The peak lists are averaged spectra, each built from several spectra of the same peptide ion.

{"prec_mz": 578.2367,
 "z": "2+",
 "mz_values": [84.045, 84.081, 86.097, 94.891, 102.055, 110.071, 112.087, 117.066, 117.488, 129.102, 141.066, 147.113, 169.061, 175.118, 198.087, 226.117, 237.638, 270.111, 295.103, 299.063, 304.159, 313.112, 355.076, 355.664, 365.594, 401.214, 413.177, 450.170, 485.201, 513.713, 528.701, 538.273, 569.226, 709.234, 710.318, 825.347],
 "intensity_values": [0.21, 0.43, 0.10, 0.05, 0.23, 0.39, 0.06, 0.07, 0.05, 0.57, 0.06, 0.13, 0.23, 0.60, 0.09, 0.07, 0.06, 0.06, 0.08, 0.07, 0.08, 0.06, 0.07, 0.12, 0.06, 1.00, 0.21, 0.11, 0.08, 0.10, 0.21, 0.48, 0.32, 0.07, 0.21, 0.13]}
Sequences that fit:
1. EGGSDGDHPER [confident]
Modifications: none
Formula: C44H66N16O21
Calculated monoisotopic mass: 1154.4588 Da
Cleavages seen: 8 of 10
Source protein: 17S U2 SnRNP complex component HTATSF1 (Htatsf1, Q8BGC0)
Residues: 452-462
Taxon: Mus musculus
Peak annotations: y1 175.118 | y2 304.159 | y3 401.214 | y4 538.273 | y6 710.318 | y6++ 355.664 | y7 825.347 | y7++ 413.177 | y9++ 485.201 | y10++ 513.713 | b2-H2O 169.061 | b4-H2O 313.112 | a1 102.055 | parent-H2O++ 569.226 | imm(E-H2O) 84.045 | imm(H) 110.071 | imm(R-NH3) 112.087

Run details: The sample was obtained from Mus musculus. Fragmented using HCD.